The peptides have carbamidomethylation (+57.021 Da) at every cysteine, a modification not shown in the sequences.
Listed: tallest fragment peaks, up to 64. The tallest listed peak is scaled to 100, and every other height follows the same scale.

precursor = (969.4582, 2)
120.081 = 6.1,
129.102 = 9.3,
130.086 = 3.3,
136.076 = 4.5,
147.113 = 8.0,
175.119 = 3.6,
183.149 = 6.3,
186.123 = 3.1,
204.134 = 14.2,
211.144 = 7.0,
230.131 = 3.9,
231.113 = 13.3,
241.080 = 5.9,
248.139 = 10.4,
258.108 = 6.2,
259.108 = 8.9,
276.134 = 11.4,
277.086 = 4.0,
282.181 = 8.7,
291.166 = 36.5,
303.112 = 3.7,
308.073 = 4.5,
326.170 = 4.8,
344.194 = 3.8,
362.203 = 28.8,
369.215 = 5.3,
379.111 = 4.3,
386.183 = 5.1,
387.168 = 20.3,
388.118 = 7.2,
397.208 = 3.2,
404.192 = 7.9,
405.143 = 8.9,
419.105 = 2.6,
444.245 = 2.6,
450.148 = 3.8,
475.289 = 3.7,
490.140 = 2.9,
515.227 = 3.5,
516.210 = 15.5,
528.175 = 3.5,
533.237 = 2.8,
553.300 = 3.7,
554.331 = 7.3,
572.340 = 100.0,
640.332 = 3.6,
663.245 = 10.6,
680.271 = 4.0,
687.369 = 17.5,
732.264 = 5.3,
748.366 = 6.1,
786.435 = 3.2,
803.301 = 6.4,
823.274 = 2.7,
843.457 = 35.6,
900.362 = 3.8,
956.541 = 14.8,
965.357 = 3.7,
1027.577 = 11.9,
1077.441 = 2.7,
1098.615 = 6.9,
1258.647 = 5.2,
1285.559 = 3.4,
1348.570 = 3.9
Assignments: 120.081: imm. F, 129.102: y1-H2O+, 130.086: y1-NH3+, 147.113: y1+, 183.149: int PL-CO, 186.123: y2-H2O+, 204.134: y2+, 211.144: int PL, 248.139: a2+, 258.108: int QE, 259.108: b2-NH3+, 276.134: b2+, 277.086: int EM[Oxidation], 282.181: int PLA, 291.166: y3+, 303.112: int CAA, 308.073: int M[Oxidation]C, 326.170: int DPL, 344.194: y4-H2O+, 362.203: y4+, 369.215: int PLAS, 379.111: int M[Oxidation]CA, 386.183: b3-H2O+, 387.168: b3-NH3+, 397.208: int DPLA, 404.192: b3+, 405.143: int QEM[Oxidation], 450.148: int M[Oxidation]CAA, 475.289: y5+, 515.227: b4-H2O+, 516.210: b4-NH3+, 533.237: b4+, 554.331: y6-H2O+, 572.340: y6+, 663.245: b5-NH3+, 680.271: b5+, 687.369: y7+, 786.435: y8+, 823.274: b6-NH3+, 843.457: y9+, 956.541: y10+, 965.357: b8-NH3+, 1027.577: y11+, 1077.441: b9-H2O+, 1098.615: y12+, 1258.647: y13+, 1348.570: b12-H2O+
Sequence: QFQEM[Oxidation]CAAIGVDPLASGK
Probability: 99%
Modified residues: oxidation on M5
Molecular formula: C82H132N22O28S2
Theoretical neutral mass: 1936.9023 Da
Matched intensity: 86%

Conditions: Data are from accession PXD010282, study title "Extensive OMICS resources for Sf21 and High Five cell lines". The study's record names Spodoptera frugiperda and Trichoplusia ni. Sample details: strain: Sf21; material: cells; extract: tryptic peptides, high pH reversed-phase prefractionated; method: MaxQuant Andromeda peak list, HCD FTMS. Protease: trypsin. Peaks come from MaxQuant's processed lists, in which most multiply charged fragments are given as 1+.